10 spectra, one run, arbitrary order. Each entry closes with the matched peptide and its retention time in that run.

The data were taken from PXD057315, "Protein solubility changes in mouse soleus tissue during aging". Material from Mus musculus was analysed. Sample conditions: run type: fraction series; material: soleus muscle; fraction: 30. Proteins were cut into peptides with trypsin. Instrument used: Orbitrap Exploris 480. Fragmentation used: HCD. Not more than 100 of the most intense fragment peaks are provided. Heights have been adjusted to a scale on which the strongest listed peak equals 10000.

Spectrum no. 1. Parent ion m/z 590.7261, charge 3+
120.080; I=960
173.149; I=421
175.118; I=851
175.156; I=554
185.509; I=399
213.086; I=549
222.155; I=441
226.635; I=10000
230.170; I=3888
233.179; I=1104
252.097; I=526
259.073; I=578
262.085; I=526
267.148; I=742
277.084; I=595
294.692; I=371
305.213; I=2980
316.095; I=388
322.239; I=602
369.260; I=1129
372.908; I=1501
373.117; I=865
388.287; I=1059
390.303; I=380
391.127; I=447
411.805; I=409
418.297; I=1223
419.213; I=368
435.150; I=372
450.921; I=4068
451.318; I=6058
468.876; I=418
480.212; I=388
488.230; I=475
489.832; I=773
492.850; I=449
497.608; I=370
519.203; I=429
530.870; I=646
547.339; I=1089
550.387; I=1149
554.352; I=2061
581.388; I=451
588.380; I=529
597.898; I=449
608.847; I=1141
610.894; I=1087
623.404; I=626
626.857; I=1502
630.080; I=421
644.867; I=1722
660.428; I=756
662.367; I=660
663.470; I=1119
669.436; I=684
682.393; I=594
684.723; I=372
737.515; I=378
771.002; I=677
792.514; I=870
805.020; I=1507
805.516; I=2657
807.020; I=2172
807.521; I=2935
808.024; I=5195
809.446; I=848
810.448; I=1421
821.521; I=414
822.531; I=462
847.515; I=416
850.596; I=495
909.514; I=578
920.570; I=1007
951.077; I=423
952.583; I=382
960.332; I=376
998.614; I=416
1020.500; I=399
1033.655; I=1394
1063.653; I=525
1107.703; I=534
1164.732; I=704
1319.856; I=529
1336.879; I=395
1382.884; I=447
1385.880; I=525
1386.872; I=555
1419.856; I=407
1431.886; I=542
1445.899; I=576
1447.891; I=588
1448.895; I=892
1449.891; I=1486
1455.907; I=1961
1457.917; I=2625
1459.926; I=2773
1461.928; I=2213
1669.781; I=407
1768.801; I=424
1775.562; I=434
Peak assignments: 451.318 y1, 305.213 whole tag, 554.352 b4++, 1033.655 y6, 550.387 y2, 369.260 b1++, 663.470 y3, 610.894 b5++, 920.570 y5, 792.514 y4, 489.832 b3++, 660.428 b6++, 1107.703 b4, 1319.856 b6, 850.596 b2, 737.515 b1
Rank 1: (tmtpro)-K(tmtpro)LQELVK(tmtpro)
Est. probability: 0.99
Elution time: 83.6 minutes

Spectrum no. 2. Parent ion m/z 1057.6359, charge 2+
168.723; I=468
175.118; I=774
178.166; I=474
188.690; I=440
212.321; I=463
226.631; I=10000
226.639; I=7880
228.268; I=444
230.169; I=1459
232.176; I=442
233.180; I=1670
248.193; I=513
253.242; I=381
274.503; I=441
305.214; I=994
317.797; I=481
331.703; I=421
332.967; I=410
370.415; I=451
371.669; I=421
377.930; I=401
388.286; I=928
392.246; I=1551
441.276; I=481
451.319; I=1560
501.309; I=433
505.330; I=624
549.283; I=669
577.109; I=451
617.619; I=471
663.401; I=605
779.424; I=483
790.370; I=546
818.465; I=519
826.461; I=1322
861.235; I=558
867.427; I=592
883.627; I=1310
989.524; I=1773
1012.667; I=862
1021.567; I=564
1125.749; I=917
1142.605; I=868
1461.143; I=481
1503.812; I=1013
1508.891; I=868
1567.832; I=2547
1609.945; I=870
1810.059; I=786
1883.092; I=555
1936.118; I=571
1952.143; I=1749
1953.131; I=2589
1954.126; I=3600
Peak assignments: 989.524 b6, 451.319 y1, 392.246 b1, 826.461 b5, 883.627 y2, 305.214 whole tag, 1125.749 y4, 1609.945 y8, 1508.891 y7, 1012.667 y3, 505.330 b2, 663.401 b4
Rank 1: (tmtpro)-SITGYYLEK(tmtpro)K(tmtpro)
Est. probability: 0.99
Elution time: 87.4 minutes

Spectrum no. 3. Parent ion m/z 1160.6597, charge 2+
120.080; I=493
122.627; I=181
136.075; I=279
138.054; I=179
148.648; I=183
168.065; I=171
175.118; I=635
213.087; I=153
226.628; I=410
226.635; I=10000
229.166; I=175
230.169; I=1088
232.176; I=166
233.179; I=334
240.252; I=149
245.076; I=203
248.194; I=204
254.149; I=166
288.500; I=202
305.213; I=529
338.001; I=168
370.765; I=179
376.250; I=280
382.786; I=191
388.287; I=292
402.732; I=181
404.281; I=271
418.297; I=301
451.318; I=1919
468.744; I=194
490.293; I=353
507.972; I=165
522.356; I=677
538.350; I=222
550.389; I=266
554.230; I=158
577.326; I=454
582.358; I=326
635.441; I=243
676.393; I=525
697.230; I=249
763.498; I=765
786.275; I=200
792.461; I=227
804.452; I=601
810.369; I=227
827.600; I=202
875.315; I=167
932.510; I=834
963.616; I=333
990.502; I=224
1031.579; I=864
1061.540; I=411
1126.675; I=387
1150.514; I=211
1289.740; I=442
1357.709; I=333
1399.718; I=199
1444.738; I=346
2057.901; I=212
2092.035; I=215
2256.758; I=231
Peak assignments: 451.318 y1, 1031.579 b7, 932.510 b6, 763.498 y5, 522.356 y2, 804.452 b5, 305.213 whole tag, 676.393 b4, 577.326 b3, 1289.740 y9, 1126.675 y8, 490.293 b2, 1444.738 b10, 963.616 y7, 1357.709 b9, 136.075 immonium Y, 635.441 y3
Rank 1: (tmtpro)-GQSVQQVYYSIGALAK(tmtpro)
Est. probability: 0.99
Elution time: 90.8 minutes

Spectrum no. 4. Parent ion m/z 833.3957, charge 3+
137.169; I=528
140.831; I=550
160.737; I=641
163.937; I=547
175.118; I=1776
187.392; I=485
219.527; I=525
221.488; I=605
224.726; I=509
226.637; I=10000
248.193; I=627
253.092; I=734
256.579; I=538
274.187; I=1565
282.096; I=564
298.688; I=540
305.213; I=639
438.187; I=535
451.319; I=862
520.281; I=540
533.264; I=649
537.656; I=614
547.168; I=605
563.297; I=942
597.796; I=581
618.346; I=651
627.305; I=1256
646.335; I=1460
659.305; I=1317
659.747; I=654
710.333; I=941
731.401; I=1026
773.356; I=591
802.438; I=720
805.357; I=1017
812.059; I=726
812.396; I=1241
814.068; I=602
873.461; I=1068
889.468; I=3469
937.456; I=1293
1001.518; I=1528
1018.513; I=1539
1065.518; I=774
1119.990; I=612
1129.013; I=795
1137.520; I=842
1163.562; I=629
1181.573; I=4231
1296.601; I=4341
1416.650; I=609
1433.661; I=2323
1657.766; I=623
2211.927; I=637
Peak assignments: 1296.601 y11, 1181.573 y10, 889.468 y8, 1433.661 y12, 175.118 y1, 274.187 y2, 1018.513 y9, 1001.518 b6-CH4SO, 646.335 b3-CH4SO, 659.305 b8++, 937.456 b5, 812.396 p-CH4SO+++ isotope, 873.461 b5-CH4SO, 731.401 y6, 805.357 b10++, 563.297 b2, 710.333 b3, 1065.518 b6, 253.092 int HD, 812.059 p-CH4SO+++, 802.438 y7, 305.213 whole tag, 1163.562 y10-H2O
Rank 1: (tmtpro)-EEM(ox)LNQHDYESASLQEVR
Est. probability: 0.99
Elution time: 66.3 minutes

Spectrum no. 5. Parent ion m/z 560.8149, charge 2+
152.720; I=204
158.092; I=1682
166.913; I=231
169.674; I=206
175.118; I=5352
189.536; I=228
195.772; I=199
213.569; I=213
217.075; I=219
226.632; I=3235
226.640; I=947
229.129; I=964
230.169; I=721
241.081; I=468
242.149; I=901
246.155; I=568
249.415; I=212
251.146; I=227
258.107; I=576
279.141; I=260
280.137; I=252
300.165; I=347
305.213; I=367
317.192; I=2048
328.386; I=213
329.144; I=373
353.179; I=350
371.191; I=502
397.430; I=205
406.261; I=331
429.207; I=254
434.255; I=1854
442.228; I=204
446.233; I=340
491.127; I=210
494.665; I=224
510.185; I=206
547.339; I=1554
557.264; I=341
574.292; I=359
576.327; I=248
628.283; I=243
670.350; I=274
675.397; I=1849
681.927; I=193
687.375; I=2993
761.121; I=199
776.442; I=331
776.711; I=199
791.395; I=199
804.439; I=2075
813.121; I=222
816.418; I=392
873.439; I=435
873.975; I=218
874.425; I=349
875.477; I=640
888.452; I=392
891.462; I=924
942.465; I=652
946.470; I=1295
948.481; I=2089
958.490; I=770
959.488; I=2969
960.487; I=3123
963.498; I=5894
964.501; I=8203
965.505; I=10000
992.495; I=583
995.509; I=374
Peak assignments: 175.118 y1, 687.375 y6, 804.439 b4, 317.192 y3, 434.255 b1, 675.397 b3, 158.092 y1-NH3, 547.339 b2, 229.129 y2-NH3, 875.477 b5, 246.155 y2, 371.191 int LQE, 329.144 int QEA, 305.213 whole tag, 574.292 y5, 353.179 int LQE-H2O, 300.165 y3-NH3, 557.264 y5-NH3, 446.233 y4, 406.261 a1, 776.442 a4, 670.350 y6-NH3, 429.207 y4-NH3, 442.228 int LQEA
Rank 1: (tmtpro)-ELQEAAR
Est. probability: 0.99
Elution time: 22.1 minutes

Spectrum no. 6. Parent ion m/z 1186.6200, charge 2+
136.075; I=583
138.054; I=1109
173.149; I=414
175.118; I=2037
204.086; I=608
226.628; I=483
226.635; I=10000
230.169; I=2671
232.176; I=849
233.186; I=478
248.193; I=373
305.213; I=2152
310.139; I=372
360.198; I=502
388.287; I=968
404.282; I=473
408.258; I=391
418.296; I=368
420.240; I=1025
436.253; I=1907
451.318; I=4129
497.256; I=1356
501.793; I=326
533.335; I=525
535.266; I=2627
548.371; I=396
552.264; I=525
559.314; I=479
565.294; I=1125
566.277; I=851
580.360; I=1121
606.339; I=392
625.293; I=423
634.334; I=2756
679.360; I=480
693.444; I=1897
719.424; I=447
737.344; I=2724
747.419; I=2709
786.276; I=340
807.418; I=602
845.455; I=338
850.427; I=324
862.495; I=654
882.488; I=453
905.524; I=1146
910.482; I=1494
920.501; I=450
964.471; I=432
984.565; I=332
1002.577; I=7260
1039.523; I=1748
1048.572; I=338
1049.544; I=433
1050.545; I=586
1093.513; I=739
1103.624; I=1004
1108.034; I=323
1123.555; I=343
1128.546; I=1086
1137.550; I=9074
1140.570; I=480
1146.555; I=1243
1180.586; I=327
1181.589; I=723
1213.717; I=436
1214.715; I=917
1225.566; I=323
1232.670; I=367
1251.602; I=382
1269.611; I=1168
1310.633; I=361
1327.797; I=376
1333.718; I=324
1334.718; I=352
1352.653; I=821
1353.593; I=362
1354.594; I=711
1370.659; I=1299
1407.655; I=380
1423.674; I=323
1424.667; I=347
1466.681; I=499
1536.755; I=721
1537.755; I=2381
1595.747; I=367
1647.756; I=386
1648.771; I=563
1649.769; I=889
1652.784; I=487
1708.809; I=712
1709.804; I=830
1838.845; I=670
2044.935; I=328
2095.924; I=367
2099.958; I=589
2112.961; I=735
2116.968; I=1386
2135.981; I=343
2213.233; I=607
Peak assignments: 1002.577 y6, 451.318 y1, 634.334 b3, 747.419 b4, 535.266 b2, 305.213 whole tag, 693.444 y3, 1039.523 b6, 910.482 b5, 1370.659 b9, 1269.611 b8, 905.524 y5, 580.360 y2, 420.240 b1, 1103.624 y7, 1352.653 b9-H2O, 136.075 immonium Y, 552.264 int PPDLE, 1140.570 b7, 882.488 a5, 719.424 a4, 606.339 a3, 1251.602 b8-H2O, 310.139 int PPD, 1232.670 y8, 1334.718 y9 isotope, 984.565 y6-H2O, 1333.718 y9
Rank 1: (tmtpro)-DDVLYETETPPDLEK(tmtpro)
Est. probability: 0.99
Elution time: 89.8 minutes

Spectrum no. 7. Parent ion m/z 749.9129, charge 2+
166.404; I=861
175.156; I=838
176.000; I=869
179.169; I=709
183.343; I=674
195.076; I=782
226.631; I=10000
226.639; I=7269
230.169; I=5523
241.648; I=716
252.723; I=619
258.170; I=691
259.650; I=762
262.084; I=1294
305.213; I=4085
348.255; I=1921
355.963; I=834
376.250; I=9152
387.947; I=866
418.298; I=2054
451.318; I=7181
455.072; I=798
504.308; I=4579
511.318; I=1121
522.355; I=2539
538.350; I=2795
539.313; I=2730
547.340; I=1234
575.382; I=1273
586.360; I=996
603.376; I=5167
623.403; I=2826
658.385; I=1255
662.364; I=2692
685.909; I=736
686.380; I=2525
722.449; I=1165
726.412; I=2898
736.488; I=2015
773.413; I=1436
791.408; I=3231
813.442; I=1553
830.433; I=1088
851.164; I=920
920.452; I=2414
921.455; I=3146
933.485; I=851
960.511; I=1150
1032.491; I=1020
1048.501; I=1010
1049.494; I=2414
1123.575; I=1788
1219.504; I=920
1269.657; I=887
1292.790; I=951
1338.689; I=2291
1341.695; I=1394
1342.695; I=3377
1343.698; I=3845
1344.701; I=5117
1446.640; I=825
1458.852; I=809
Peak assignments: 376.250 b1, 451.318 y1, 305.213 whole tag, 726.412 y4, 538.350 y2, 539.313 b2, 686.380 b3, 348.255 a1, 1123.575 y7, 813.442 y5, 773.413 b4, 658.385 a3, 960.511 y6, 511.318 a2, 830.433 b5, 1048.501 b7
Rank 1: (tmtpro)-AYFSGMSK(tmtpro)
Est. probability: 0.99
Elution time: 81.2 minutes

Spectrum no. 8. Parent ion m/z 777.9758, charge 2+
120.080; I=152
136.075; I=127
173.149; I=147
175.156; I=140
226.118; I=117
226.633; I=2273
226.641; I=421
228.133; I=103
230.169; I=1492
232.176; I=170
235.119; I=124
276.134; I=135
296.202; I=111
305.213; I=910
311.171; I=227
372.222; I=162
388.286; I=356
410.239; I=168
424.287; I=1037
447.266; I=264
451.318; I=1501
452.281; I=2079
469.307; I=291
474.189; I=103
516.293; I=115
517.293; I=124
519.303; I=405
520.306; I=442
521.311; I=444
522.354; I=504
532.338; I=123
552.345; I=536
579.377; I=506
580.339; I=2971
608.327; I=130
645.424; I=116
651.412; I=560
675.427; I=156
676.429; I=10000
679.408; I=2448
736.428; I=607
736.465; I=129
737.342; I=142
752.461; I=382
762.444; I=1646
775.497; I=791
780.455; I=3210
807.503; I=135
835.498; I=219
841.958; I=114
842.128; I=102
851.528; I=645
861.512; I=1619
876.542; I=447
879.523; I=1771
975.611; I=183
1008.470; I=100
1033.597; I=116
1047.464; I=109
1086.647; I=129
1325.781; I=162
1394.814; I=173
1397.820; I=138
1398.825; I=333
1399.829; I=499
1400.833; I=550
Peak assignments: 676.429 y4, 780.455 b4, 580.339 b2, 679.408 b3, 452.281 b1, 879.523 b5, 762.444 b4-H2O, 861.512 b5-H2O, 451.318 y1, 424.287 a1, 305.213 whole tag, 775.497 y5, 851.528 a5, 651.412 a3, 552.345 y8++, 579.377 y3, 522.354 y2, 876.542 y6, 752.461 a4, 975.611 y7, 120.080 immonium F, 226.118 int PGA, 1033.597 b7, 228.133 int QV
Rank 1: (tmtpro)-FQVTVPGAK(tmtpro)
Est. probability: 0.99
Elution time: 88.1 minutes

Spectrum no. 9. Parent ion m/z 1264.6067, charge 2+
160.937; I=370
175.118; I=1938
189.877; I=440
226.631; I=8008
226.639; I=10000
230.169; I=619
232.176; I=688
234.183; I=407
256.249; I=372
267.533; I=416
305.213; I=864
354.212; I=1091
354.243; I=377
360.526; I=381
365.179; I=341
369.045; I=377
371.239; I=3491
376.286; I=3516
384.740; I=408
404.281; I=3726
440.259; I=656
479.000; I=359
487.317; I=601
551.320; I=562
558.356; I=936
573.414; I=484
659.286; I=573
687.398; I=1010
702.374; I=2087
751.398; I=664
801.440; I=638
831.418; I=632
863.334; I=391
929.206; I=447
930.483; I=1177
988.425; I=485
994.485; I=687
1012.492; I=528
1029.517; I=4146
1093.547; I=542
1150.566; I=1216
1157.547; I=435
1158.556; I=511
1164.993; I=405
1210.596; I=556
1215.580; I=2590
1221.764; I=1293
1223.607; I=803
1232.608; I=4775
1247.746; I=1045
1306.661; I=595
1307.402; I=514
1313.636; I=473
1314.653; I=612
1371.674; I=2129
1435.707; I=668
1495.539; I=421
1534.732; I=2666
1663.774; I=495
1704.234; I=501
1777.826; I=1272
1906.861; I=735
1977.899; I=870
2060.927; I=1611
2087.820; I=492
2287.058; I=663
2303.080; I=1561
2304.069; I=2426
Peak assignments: 1232.608 p-CH4SO++, 1029.517 y9, 404.281 b1, 376.286 a1, 371.239 y3, 1534.732 y14, 1215.580 y11, 1371.674 y13, 702.374 y6, 175.118 y1, 2060.927 y19-CH4SO, 1777.826 y16, 1150.566 b8-CH4SO, 930.483 b6-CH4SO, 354.212 y3-NH3, 687.398 b4-CH4SO, 558.356 b3-CH4SO, 1977.899 y18, 305.213 whole tag, 1906.861 y17, 994.485 b6, 1435.707 b11-CH4SO, 751.398 b4, 801.440 b5-CH4SO, 831.418 y7, 1314.653 y12, 487.317 b2-CH4SO, 1306.661 b10-CH4SO, 659.286 int PTETTE, 551.320 b2, 1093.547 b7-CH4SO, 1012.492 y9-NH3, 1158.556 y10, 1663.774 y15, 1313.636 b9, 1157.547 b7
Rank 1: (tmtpro)-VM(ox)AENEYGVGEPTETTEPVR
Est. probability: 0.99
Elution time: 86.5 minutes

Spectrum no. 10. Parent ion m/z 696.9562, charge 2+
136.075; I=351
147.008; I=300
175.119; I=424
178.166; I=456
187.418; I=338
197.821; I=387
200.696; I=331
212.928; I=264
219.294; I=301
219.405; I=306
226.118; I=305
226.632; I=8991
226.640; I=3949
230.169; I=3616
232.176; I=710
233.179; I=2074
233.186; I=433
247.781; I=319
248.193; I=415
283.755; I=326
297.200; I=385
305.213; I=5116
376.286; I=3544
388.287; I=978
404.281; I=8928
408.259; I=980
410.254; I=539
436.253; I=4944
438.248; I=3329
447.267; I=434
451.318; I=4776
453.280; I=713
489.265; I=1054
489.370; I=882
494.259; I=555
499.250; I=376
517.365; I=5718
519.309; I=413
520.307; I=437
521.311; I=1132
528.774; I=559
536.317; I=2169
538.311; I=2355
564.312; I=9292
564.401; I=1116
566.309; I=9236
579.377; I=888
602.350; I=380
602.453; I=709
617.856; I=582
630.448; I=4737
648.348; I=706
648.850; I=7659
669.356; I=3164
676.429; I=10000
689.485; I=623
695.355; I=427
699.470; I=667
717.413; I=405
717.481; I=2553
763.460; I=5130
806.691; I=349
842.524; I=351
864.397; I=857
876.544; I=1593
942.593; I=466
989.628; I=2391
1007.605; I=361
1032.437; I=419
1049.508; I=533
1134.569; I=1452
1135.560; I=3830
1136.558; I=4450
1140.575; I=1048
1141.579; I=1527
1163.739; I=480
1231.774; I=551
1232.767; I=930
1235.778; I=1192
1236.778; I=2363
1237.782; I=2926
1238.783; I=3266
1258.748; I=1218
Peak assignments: 676.429 y3, 404.281 b1, 517.365 b2, 763.460 y4, 305.213 whole tag, 451.318 y1, 630.448 b3, 376.286 a1, 717.481 b4, 989.628 y6, 876.544 y5, 579.377 y2, 489.370 a2, 602.453 a3, 699.470 b4-H2O, 689.485 a4, 942.593 b6
Rank 1: (tmtpro)-VILSPQK(tmtpro)
Est. probability: 0.98
Elution time: 73.2 minutes